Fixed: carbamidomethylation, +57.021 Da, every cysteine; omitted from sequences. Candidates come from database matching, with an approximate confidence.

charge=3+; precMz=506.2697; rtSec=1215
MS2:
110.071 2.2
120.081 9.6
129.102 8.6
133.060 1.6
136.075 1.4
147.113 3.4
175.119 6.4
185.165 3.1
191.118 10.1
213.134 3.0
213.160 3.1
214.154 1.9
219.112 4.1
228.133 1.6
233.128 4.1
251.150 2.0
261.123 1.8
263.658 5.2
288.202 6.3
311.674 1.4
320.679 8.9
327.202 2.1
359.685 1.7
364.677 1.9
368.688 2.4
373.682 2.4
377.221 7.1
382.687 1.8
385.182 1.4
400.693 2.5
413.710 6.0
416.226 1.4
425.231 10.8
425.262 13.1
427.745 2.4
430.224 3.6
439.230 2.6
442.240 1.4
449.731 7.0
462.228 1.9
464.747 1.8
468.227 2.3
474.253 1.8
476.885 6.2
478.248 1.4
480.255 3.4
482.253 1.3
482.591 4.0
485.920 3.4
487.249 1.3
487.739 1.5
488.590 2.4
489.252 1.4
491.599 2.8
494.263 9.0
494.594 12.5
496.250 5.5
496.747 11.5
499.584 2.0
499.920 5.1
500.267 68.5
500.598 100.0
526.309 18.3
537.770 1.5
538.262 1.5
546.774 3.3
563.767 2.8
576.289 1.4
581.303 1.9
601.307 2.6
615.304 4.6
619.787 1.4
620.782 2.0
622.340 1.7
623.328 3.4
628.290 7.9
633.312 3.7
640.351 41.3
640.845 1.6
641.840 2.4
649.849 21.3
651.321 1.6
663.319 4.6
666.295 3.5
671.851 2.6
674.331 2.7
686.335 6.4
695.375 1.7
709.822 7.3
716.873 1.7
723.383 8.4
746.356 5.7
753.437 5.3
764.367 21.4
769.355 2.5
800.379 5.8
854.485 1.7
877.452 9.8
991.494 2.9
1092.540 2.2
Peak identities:
  175.119 y1 +R
  288.202 y2 +I
  425.262 y3 +H
  213.134 y3^2+
  526.309 y4 +T
  263.658 y4^2+
  640.351 y5 +N
  320.679 y5^2+
  753.437 y6 +L
  377.221 y6^2+
  854.485 y7 +T
  427.745 y7^2+
  649.849 y11^2+
  723.383 y12^2+ +F
  482.591 y12^3+
  219.112 b2 +AF
  489.252 b4 +NR
  576.289 b5 +S
  663.319 b6 +S
  764.367 b7 +T
  382.687 b7^2+
  877.452 b8 +L
  439.230 b8^2+
  991.494 b9 +N
  496.250 b9^2+
  1092.540 b10 +T
  546.774 b10^2+
  615.304 b11^2+ +H
  671.851 b12^2+ +I
  622.340 y5-18
  623.328 y5-17
  311.674 y5-18^2+
  640.845 y11-18^2+
  746.356 b7-18
  373.682 b7-18^2+
  430.224 b8-18^2+
  487.249 b9-18^2+
  487.739 b9-17^2+
  537.770 b10-18^2+
  538.262 b10-17^2+
  191.118 a2
  500.267 precursor-18^3+
  500.598 precursor-17^3+
  228.133 int LN
  251.150 int HI
  110.071 Imm-H
  120.081 Imm-F
Candidates:
#1 AFNRSSTLNTHIR | 99%
Monoisotopic mass: 1515.7906 Da; Precursor mass error: -2.2 ppm; Observed mass: 1515.787 Da; Order not shown by the fragments: N3-R4

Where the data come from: Sample details: run type: standard. The peptide ions were fragmented by HCD. The sample consists of synthetic peptides.